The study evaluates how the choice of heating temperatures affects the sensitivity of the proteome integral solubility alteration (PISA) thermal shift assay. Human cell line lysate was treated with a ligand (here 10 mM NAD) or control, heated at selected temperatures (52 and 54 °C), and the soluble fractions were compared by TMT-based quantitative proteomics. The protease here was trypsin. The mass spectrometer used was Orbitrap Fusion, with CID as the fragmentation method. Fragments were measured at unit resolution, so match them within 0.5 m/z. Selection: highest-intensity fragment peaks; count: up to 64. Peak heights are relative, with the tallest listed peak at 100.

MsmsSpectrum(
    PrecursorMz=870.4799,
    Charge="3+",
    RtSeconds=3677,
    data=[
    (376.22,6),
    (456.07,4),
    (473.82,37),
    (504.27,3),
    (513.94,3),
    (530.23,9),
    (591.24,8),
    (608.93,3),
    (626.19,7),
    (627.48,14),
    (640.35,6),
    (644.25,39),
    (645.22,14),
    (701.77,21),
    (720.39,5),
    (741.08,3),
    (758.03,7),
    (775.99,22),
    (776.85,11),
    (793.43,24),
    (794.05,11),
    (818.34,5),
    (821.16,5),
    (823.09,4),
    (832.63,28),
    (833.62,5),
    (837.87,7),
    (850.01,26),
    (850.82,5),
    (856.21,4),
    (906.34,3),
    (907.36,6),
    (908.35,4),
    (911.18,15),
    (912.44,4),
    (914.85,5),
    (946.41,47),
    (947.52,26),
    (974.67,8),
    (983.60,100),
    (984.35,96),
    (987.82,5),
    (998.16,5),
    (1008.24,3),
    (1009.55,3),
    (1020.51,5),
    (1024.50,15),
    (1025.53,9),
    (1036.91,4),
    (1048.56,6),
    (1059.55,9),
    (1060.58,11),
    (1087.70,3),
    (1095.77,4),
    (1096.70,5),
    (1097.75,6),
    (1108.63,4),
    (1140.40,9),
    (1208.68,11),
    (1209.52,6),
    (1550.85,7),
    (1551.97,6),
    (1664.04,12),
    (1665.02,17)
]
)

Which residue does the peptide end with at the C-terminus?
K, that is, lysine.

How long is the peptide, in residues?
The peptide is 22 residues long.

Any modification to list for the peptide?
Yes, it carries a TMT 6/10/11-plex tag on K22.

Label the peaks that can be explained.
| m/z | ion |
|---|---|
| 376.22 | y1 |
| 473.82 | y6(2+) |
| 504.27 | y2 |
| 530.23 | y7(2+) |
| 591.24 | y3 |
| 626.19 | b6-H2O |
| 644.25 | b6 |
| 645.22 | b6+i |
| 701.77 | y10(2+) |
| 720.39 | y4 |
| 758.03 | y11(2+) |
| 775.99 | b15(2+) |
| 793.43 | y12(2+) |
| 832.63 | b16(2+) |
| 850.01 | y13(2+) |
| 946.41 | y6 |
| 947.52 | y6+i |
| 974.67 | y16-H2O(2+) |
| 983.60 | y16(2+) |
| 1024.50 | b10 |
| 1025.53 | b10+i |
| 1059.55 | y7 |
| 1108.63 | b21-H2O(2+) |
| 1140.40 | y19(2+) |
| 1208.68 | b12 |
| 1209.52 | b12+i |
| 1550.85 | b15 |
| 1551.97 | b15+i |
| 1664.04 | b16 |

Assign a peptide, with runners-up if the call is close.
TDLSNIPGLLAIDQVLPEESQK(+229.16)
Est. probability: 99%

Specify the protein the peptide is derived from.
WD repeat-containing protein 44 (WDR44, Q5JSH3), residues 102 to 123.

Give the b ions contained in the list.
b6, b10, b12, b15 and b16.